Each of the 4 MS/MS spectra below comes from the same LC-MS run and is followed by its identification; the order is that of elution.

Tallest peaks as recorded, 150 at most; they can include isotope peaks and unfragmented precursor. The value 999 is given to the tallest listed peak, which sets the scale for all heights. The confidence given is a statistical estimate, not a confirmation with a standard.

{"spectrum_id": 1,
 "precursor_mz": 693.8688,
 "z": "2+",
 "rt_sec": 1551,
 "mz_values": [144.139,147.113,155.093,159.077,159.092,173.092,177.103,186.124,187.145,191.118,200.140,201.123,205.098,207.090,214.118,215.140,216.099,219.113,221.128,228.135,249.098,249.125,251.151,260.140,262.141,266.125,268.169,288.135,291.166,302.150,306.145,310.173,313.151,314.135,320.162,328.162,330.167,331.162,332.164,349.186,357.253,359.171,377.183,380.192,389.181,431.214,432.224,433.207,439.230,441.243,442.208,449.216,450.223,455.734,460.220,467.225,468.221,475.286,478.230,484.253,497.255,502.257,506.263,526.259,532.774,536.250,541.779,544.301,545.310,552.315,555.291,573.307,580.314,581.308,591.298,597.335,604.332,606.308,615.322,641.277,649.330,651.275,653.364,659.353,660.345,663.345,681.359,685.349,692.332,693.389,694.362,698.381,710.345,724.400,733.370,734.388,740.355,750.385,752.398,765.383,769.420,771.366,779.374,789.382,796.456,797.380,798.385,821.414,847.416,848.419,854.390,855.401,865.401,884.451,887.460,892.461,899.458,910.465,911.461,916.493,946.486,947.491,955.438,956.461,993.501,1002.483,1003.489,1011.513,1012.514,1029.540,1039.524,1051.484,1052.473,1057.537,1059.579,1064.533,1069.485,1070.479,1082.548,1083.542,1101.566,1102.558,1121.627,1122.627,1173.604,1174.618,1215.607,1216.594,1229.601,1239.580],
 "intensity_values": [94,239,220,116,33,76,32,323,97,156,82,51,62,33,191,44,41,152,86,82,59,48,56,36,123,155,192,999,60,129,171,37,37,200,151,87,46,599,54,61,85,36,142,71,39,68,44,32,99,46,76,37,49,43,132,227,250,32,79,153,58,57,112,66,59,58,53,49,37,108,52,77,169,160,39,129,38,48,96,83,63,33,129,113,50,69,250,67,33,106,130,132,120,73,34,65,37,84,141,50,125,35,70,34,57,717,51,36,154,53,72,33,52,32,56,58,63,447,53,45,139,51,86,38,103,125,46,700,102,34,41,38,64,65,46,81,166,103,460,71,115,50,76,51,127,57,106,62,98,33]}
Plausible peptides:
1) NVNLVNEEALSGK - 90%
Formula: C58H99N17O22; Mass error: +5.8 ppm; Cleavages seen: 9 of 12; Observed mass: 1385.723 Da
Fragment annotation:
- 147.113: y1
- 186.124: a2
- 214.118: b2
- 291.166: y3
- 328.162: b3
- 441.243: b4
- 475.286: y5
- 604.332: y6
- 685.349: prec-NH3++
- 733.370: y7
- 765.383: b7-H2O
- 847.416: y8
- 848.419: y8 isotope
- 946.486: y9
- 947.491: y9 isotope
- 1059.579: y10
- 1173.604: y11

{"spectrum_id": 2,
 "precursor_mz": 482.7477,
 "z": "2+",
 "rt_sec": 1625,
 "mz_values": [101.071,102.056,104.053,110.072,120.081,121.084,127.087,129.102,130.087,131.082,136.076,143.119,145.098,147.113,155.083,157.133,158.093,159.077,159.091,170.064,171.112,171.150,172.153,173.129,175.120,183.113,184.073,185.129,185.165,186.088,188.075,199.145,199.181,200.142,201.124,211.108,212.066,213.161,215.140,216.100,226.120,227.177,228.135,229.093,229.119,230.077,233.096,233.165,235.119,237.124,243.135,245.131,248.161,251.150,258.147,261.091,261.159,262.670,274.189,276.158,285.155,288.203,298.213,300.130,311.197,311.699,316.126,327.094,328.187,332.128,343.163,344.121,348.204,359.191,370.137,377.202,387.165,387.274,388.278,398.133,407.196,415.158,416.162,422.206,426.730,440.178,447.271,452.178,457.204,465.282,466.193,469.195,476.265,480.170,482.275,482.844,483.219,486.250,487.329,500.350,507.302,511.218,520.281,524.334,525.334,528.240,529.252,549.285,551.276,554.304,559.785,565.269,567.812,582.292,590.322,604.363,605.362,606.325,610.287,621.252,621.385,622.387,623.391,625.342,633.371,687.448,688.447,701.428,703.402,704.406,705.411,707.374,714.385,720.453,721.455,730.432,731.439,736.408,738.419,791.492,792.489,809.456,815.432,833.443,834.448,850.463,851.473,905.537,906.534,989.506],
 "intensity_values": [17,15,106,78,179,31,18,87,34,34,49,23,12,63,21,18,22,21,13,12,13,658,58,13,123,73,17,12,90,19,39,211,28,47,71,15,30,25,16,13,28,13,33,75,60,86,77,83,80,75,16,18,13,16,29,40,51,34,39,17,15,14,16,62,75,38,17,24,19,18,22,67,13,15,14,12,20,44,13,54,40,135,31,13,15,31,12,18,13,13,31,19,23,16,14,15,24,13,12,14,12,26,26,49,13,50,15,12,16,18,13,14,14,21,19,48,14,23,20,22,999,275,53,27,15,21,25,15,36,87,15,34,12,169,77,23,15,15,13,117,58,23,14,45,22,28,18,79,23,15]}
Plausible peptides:
1) MEALLMEK - 90%
Formula: C41H73N9O13S2; Mass error: +4.1 ppm; Cleavages seen: 7 of 7; Observed mass: 963.481 Da
Fragment annotation:
- 102.056: immonium E
- 104.053: immonium M
- 129.102: y1-H2O
- 130.087: y1-NH3
- 147.113: y1
- 233.096: a2
- 258.147: y2-H2O
- 261.091: b2
- 276.158: y2
- 332.128: b3
- 407.196: y3
- 520.281: y4
- 633.371: y5
- 704.406: y6
- 705.411: y6 isotope
- 815.432: y7-H2O
- 833.443: y7
- 834.448: y7 isotope
Apparently also in the isolation window: VVIDNNAVPHLVR, charge 3, m/z 482.61; its peaks: y1 175.120, b2 199.145, y2 274.189, y3 387.274, y4 524.334, y5 621.385, y6 720.453, y7 791.492, y8 905.537

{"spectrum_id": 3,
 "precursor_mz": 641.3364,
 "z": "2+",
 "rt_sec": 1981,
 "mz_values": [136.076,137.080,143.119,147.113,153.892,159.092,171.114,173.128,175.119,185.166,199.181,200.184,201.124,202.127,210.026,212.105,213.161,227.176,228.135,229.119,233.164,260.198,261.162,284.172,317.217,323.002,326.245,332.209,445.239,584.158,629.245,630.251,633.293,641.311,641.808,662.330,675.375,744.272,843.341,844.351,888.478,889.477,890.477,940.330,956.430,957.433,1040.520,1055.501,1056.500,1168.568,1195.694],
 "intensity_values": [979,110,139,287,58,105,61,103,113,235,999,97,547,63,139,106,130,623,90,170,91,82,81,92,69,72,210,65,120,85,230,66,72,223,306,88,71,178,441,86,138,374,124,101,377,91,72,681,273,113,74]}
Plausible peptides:
1) ILVC[Carbamidomethyl]DSKSFGR - 90%
Formula: C55H92N16O17S; Mass error: +2.8 ppm; Cleavages seen: 4 of 10; Observed mass: 1280.658 Da
Fragment annotation:
- 175.119: y1
- 199.181: a2
- 200.184: a2 isotope
- 227.176: b2
- 326.245: b3
- 956.430: y8
- 957.433: y8 isotope
- 1055.501: y9
- 1056.500: y9 isotope
- 1168.568: y10

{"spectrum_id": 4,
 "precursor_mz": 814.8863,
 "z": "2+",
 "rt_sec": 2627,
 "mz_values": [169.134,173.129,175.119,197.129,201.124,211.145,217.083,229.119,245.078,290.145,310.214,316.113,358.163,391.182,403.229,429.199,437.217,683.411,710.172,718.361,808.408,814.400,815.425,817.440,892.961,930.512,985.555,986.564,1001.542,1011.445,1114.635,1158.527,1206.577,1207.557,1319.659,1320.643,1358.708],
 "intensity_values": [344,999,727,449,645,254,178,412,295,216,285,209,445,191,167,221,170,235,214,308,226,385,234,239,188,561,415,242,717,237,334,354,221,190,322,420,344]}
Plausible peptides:
1) IDEIFTDMLNDFR - 98%
Formula: C72H109N17O24S; Mass error: +1.7 ppm; Cleavages seen: 5 of 12; Observed mass: 1627.758 Da
Fragment annotation:
- 175.119: y1
- 201.124: a2
- 229.119: b2
- 358.163: b3
- 437.217: y3
- 1158.527: y9
Apparently also in the isolation window: SLADELALVDVLEDK, charge 2, m/z 815.43; its peaks: y3 391.182, y6 718.361, y8 930.512, y10 1114.635, y12 1358.708

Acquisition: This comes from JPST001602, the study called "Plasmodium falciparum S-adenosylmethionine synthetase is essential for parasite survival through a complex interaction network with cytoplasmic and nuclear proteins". Biotin labelling (50 µM); streptavidin bead enrichment; SP3 tryptic digestion; nanoLC on HSS-T3 C18 with a 40-min gradient; Orbitrap Exploris 480 positive-mode DDA Top10; label-free quantification in MaxQuant; three technical replicates. Experimental condition: organism: Plasmodium falciparum; strain: NF54; extract: streptavidin pull-down of biotinylated proteins; method: nanoLC-MS/MS Orbitrap Exploris 480 DDA positive mode. enzyme=trypsin. Fragmentation: HCD.